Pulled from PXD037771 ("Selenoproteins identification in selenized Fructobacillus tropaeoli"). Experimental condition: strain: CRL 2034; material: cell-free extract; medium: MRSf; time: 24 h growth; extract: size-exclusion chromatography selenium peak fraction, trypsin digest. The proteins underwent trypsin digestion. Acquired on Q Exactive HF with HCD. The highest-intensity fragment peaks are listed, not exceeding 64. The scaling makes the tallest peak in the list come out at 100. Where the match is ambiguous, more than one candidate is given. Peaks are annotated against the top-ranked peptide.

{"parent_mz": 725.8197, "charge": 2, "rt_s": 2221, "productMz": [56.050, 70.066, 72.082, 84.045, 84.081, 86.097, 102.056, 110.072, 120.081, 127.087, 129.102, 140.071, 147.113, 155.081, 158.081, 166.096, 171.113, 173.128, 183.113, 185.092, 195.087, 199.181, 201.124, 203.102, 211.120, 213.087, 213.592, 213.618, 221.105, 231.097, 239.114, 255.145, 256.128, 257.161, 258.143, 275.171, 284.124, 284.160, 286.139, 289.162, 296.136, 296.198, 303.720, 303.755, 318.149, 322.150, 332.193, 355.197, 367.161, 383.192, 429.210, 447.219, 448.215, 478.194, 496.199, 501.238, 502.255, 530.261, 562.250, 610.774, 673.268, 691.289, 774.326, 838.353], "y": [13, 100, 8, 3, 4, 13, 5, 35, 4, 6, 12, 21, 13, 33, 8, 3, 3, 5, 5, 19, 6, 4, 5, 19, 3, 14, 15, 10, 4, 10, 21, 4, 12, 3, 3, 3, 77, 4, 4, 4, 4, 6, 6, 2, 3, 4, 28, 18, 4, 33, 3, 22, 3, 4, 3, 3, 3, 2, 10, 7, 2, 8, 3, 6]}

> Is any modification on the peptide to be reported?
Yes. Modification list: deamidation on N10.

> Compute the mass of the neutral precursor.
1449.625 Da, i.e. (m/z − 1.00728) × 2.

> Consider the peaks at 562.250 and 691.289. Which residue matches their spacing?
The residue mass of glutamate (E) is 129.043, which matches the gap of 129.039.

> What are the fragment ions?
* 147.113 = y(1) +K
* 275.171 = y(2) +Q
* 332.193 = y(3) +G
* 447.219 = y(4) +N(deam)
* 562.250 = y(5) +D
* 691.289 = y(6) +E
* 838.353 = y(7) +F
* 610.774 = y(11)++
* 231.097 = b(2) +ET
* 129.102 = y(1)-H2O
* 257.161 = y(2)-H2O
* 258.143 = y(2)-NH3
* 429.210 = y(4)-H2O
* 213.087 = b(2)-H2O
* 367.161 = b(4)-H2O
* 496.199 = b(5)-H2O
* 102.056 = a(1)
* 203.102 = a(2)
* 256.128 = TPG internal
* 284.124 = PGE internal
* 286.139 = GEV internal
* 383.192 = PGEV internal
* 530.261 = PGEVF internal
* 70.066 = immonium P
* 72.082 = immonium V
* 84.045 = immonium E-H2O
* 84.081 = immonium K-NH3
* 120.081 = immonium F

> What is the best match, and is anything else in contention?
ETPGEVFEDN(deam)GQK (very strong, 99%)

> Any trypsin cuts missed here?
No, none.

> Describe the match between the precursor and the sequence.
Using the theoretical m/z of 725.8203, one obtains an error of -0.8 ppm.